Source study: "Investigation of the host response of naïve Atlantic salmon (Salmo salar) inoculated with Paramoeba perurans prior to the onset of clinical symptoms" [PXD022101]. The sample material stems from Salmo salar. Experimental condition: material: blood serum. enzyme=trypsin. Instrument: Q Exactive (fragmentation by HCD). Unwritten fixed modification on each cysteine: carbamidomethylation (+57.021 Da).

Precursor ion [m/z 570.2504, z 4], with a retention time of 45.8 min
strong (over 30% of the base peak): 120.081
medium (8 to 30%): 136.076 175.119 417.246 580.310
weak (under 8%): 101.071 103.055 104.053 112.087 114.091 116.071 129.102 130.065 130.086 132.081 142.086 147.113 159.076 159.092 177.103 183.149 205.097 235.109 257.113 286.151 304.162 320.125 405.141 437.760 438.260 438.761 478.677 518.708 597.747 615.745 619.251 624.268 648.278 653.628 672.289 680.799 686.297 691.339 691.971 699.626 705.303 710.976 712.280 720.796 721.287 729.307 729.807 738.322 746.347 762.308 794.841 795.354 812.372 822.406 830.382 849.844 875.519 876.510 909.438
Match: no confident match